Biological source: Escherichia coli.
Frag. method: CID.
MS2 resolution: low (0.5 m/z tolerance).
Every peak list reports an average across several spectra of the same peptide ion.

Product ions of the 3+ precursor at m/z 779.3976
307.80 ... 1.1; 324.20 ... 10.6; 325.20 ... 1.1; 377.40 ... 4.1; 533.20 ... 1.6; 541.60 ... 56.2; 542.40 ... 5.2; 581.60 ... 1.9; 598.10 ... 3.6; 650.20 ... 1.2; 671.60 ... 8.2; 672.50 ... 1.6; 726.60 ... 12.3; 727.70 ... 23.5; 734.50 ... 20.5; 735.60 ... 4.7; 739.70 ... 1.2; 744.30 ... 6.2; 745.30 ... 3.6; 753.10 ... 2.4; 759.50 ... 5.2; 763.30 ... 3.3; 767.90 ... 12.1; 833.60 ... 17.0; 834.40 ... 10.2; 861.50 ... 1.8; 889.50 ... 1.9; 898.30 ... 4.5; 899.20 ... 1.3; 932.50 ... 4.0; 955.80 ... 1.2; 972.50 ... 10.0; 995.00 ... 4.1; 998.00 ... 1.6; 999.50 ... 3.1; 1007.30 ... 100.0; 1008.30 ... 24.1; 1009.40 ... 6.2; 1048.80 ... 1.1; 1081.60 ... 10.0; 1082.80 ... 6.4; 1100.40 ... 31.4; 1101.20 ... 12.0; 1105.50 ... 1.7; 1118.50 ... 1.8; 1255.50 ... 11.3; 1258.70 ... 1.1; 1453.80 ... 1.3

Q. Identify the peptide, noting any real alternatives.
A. HWAFEPDKEDPVSSLGIRPR, probability 0.99

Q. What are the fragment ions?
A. 1007.30 = y18²⁺, 541.60 = y10²⁺ or y4, 1100.40 = y19²⁺, 727.70 = y13²⁺, 833.60 = y15²⁺, 726.60 = b12²⁺, 1255.50 = b10, 324.20 = b2, 1081.60 = y10 or b19²⁺, 671.60 = b5 or y18³⁺, 377.40 = b3-H2O, 1453.80 = y13

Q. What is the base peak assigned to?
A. The ion y18²⁺ accounts for m/z 1007.30: the last 18 residues (AFEPDKEDPVSSLGIRPR), charge 2+.